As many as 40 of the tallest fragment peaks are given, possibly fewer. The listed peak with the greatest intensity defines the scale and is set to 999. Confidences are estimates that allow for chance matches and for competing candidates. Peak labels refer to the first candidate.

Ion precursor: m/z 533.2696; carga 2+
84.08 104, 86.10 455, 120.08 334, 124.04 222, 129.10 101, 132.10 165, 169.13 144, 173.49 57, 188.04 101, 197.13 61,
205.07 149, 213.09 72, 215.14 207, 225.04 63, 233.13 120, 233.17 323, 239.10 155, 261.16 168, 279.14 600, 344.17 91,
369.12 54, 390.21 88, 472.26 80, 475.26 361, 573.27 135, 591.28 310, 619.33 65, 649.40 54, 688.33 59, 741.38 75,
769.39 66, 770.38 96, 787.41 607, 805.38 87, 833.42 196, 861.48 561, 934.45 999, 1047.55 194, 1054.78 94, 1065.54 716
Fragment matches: y1 +I (132.10), y2 +M[+15.9949] (279.14), y4 +PV (475.26), y7 +ESN (805.38), b2 +FL (261.16), b3 +E (390.21), b5 +SN (591.28), b6 +P (688.33), b7 +V (787.41), b8 +M[+15.9949] (934.45), y2-CH4SO (215.14), y7-CH4SO (741.38), b5-H2O (573.27), b7-H2O (769.39), b7-NH3 (770.38), a2 (233.17), precursor (1065.54), int(PV-CO) (169.13), int(PV) (197.13), int(PVM[+15.9949]) (344.17), imm L/I (86.10), imm F (120.08)
Best match: FLESNPVM[+15.9949]I 0.99
Formula: C48H76N10O15S | Precursor error: +3.2 ppm | Share of listed intensity explained: 72% | Bond coverage: 6 of 8 | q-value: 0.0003 | Species: Homo sapiens | Neutral mass: 1064.525 Da | Residues whose order the peaks leave open: F1-L2, S4-N5

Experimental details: Source species: Homo sapiens. Sample conditions: run type: fraction series; strain: SK-N-MC expressing HLA-A*02:01; material: cells; health: Ewing sarcoma; treatment: untreated; extract: HLA class I peptides (bb7.2 immunoprecipitation); fraction: 6. Digestion: none; peptides measured without protease treatment. The peptides were measured on Orbitrap Fusion.